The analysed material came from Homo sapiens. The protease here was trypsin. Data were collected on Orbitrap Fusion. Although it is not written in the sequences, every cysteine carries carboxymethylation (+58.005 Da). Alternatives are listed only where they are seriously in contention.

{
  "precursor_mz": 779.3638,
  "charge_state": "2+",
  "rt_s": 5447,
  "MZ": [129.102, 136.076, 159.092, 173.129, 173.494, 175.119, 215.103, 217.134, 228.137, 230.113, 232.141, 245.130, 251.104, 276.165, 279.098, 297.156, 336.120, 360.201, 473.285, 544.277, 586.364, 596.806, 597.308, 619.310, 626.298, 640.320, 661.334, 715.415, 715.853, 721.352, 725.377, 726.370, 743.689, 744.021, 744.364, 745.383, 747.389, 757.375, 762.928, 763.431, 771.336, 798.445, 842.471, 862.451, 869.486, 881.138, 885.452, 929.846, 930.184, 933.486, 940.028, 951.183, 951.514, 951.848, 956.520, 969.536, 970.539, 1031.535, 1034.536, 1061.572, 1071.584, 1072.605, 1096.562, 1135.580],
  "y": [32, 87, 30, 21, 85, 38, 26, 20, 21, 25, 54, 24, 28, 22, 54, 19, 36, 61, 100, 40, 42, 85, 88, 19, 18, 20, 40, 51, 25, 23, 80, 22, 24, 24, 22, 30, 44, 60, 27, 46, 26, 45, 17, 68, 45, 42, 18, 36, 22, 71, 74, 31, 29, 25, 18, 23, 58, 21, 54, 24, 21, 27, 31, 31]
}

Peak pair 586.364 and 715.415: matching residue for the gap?
Difference 129.051, in line with glutamate (E) (residue mass 129.043).

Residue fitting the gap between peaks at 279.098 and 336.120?
The difference is 57.022, which corresponds to glycine (G), residue mass 57.021.

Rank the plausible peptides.
YDGSTTAM[+15.9949]EILQGR, probability 99%

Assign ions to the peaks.
136.076: Y immonium, 175.119: y1, 232.141: y2, 251.104: a2, 279.098: b2, 336.120: b3, 360.201: y3, 473.285: y4, 586.364: y5, 640.320: y12++, 715.415: y6, 798.445: y7-CH4SO, 862.451: y7, 869.486: y8-CH4SO, 933.486: y8, 970.539: y9-CH4SO, 1034.536: y9, 1071.584: y10-CH4SO, 1135.580: y10

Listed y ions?
y1, y2, y3, y4, y5, y6, y7, y8, y9, y10 and y12.

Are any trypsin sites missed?
No.

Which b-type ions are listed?
b2 and b3.

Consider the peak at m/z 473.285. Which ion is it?
The ion observed at m/z 473.285 is y4. It represents the last 4 residues (LQGR), charge 1+.